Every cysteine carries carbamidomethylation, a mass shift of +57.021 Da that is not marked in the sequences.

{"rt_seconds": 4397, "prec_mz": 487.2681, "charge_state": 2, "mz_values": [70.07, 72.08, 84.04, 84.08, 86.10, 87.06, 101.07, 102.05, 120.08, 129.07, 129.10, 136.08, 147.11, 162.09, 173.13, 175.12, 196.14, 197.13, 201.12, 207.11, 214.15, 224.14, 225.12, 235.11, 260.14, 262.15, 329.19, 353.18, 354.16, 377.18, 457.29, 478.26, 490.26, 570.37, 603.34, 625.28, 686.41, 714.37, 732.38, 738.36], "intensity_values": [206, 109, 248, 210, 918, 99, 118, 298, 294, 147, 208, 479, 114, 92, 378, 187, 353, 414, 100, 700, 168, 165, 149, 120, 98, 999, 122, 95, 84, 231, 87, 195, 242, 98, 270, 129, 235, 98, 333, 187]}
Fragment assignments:
| m/z | ion |
|---|---|
| 175.12 | y1 |
| 262.15 | y2 |
| 377.18 | y3 |
| 490.26 | y4 |
| 603.34 | y5 |
| 732.38 | y6 |
| 714.37 | y6-H2O |
| 224.14 | b2-H2O |
| 225.12 | b2-NH3 |
| 353.18 | b3-H2O |
| 354.16 | b3-NH3 |
| 101.07 | a1 |
| 214.15 | a2 |
| 478.26 | precursor-H2O++ |
| 84.04 | imm(E-H2O) |
| 86.10 | imm(L/I) |
| 102.05 | imm(E) |
Best hit: QLELLDSR [almost certain]
Mods: none
Molecular formula: C41H72N12O15
Mass error: -2.4 ppm
Matched intensity: 49%
Bonds covered: 6 of 7
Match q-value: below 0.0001
Protein match: V-type proton ATPase subunit H (MEDL_20398, A0A8S3RBV9)
Measured neutral mass: 972.522 Da
Residues whose order the peaks leave open: Q1-L2

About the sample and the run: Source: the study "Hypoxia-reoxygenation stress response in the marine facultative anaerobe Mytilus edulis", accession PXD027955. Species of origin: Mytilus edulis. Conditions of this sample: material: digestive gland mitochondria; extract: phosphoprotein enrichment; treatment: normoxic control. Cleaved with trypsin. Spectra from Q Exactive.